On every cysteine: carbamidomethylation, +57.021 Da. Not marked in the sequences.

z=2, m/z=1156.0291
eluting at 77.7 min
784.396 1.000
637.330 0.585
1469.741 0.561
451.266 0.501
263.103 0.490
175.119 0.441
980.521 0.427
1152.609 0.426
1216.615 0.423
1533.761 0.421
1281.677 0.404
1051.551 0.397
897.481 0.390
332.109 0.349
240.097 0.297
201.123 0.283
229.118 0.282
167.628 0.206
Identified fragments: 175.12 is y1; 201.12 is int LS; 229.12 is int DL; 263.10 is b2; 332.11 is int SED; 451.27 is y3; 637.33 is y5; 784.40 is y6; 897.48 is y7; 980.52 is y8-CH4SO; 1051.55 is y9-CH4SO; 1152.61 is y10-CH4SO; 1216.62 is y10
Assignment: FDLSEDASTETAM[Oxidation]IFGELYR (highly likely, 90%)
Calculated monoisotopic mass: 2310.0362 Da; Precursor error: +3.2 ppm; Explained intensity: 76%; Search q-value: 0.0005; Precursor neutral mass: 2310.044 Da

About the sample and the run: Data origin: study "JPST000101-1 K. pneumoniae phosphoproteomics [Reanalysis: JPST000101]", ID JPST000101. The biological source of the sample is Klebsiella pneumoniae. Bacterial proteins digested, phosphopeptides enriched, analysed by LC-MS/MS on a TripleTOF 5600. Sample details: extract: phosphopeptide enrichment. Enzyme: trypsin. Acquisition instrument: TripleTOF 5600.